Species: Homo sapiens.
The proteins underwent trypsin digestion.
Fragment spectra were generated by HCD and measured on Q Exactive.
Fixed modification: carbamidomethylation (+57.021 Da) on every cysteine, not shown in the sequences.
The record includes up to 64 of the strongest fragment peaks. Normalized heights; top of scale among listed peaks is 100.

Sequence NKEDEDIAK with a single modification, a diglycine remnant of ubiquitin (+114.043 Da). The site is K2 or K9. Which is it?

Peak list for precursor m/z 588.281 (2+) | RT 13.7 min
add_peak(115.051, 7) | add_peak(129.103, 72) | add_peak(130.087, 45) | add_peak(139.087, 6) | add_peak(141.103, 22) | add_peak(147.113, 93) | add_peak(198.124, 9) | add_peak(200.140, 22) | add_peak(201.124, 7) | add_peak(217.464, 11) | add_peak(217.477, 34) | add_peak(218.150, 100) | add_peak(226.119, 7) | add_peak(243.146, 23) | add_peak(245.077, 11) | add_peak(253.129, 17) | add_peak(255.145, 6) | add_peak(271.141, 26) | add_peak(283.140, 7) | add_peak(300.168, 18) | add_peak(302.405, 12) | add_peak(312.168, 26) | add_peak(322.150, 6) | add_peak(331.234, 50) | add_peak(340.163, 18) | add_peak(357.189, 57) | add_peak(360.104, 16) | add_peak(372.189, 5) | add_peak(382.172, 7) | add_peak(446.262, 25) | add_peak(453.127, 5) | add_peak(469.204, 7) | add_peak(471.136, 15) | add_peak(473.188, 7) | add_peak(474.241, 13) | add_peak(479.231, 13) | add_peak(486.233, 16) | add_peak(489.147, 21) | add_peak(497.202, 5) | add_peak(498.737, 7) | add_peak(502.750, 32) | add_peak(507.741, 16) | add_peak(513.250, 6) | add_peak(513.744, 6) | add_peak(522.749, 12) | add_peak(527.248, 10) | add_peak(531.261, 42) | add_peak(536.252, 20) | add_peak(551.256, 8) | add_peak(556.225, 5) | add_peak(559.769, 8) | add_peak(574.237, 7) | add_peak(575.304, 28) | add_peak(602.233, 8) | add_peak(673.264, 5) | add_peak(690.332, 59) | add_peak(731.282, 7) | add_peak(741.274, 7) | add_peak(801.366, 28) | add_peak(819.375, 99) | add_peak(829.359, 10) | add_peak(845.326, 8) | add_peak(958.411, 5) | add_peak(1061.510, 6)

Compatible with y1 at 147.113, y2 at 218.150 and y7 at 819.375: K2. Not compatible: K9. Localized to K2: NK[GG]EDEDIAK.

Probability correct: 99%
Assigned peaks: 218.150 (y2) | 819.375 (y7) | 147.113 (y1) | 129.103 (y1-H2O) | 690.332 (y6) | 357.189 (b2) | 331.234 (y3) | 130.087 (y1-NH3) | 531.261 (y8(2+)) | 801.366 (y7-H2O) | 575.304 (y5) | 446.262 (y4) | 200.140 (y2-H2O) | 489.147 (internal EDED) | 340.163 (b2-NH3) | 486.233 (b3) | 360.104 (internal DED) | 522.749 (y8-NH3(2+)) | 245.077 (internal ED) | 845.326 (b6) | 469.204 (b3-NH3) | 201.124 (y2-NH3) | 473.188 (internal DEDI) | 1061.510 (y8) | 958.411 (b7) | 372.189 (internal K[GG]E)